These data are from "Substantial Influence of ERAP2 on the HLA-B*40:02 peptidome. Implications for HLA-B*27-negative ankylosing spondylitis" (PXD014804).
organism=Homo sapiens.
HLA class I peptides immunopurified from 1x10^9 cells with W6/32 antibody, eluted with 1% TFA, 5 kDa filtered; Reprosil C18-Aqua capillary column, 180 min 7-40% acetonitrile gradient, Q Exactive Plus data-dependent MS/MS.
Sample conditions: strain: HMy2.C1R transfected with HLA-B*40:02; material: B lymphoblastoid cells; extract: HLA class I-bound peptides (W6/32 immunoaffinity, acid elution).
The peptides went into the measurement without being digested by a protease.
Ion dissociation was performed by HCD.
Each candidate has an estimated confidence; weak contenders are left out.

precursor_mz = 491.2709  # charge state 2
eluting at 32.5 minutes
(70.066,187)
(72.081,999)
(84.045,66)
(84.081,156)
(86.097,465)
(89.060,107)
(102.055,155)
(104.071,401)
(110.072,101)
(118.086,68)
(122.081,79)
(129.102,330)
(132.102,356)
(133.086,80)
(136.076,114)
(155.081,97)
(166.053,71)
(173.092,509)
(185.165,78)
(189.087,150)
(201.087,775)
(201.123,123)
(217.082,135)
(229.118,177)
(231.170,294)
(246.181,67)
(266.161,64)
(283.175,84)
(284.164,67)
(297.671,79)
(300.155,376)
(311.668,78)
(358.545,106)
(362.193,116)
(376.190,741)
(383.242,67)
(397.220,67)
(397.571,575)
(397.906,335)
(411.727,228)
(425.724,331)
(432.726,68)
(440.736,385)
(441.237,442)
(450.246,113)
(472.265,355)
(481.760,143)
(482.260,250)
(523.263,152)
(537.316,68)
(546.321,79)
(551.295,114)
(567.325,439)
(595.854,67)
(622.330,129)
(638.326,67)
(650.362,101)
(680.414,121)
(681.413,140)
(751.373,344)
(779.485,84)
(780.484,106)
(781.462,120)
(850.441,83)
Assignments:
132.10 → y1 +L
231.17 → y2 +V
781.46 → y7
201.09 → b2 +AE
523.26 → b5 +KGH
622.33 → b6 +V
311.67 → b6^2
751.37 → b7 +E
376.19 → b7^2
850.44 → b8 +V
425.72 → b8^2
173.09 → a2
201.12 → VE-CO internal
229.12 → VE internal
72.08 → imm V
84.05 → imm E-H2O
84.08 → imm K-NH3
86.10 → imm L/I
102.06 → imm E
110.07 → imm H
Peptide candidates: {"AEKGHVEVL": "very strong"}
Formula: C43H72N12O14
Calculated monoisotopic mass: 980.5291 Da
Backbone bonds with an ion: 5 of 8
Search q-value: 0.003